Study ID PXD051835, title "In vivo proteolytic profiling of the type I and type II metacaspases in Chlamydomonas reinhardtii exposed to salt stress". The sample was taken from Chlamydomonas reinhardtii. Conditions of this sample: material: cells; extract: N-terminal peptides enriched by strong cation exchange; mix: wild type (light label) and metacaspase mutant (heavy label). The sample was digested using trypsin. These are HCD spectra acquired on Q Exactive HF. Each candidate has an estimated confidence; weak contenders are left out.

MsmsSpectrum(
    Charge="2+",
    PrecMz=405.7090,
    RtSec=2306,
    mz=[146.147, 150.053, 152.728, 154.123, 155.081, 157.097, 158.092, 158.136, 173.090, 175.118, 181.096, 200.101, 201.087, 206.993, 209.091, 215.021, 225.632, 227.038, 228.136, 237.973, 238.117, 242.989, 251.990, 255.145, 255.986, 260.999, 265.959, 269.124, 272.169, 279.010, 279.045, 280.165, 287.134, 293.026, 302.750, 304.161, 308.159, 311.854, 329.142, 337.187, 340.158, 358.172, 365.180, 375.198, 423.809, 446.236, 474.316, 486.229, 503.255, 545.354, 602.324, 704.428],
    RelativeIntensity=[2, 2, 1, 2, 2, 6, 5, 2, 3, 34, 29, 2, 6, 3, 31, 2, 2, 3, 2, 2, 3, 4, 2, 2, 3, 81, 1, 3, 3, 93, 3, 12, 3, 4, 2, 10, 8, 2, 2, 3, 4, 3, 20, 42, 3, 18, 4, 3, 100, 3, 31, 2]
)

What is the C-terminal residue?
Arginine [R].

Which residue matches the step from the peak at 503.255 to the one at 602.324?
Observed 99.069, residue mass 99.068, matched to valine (V).

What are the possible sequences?
[Gln->pyro-Glu]-QPVGAAER, 99%

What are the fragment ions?
175.118 → y1
304.161 → y2
375.198 → y3
446.236 → y4
503.255 → y5
602.324 → y6
209.091 → b2
308.159 → b3
365.180 → b4
158.092 → y1-NH3
287.134 → y2-NH3
358.172 → y3-NH3
486.229 → y5-NH3
181.096 → a2
280.165 → a3
337.187 → a4
157.097 → internal-VG
173.090 → internal-AE-CO
200.101 → internal-GAA
201.087 → internal-AE
228.136 → internal-VGA
329.142 → internal-GAAE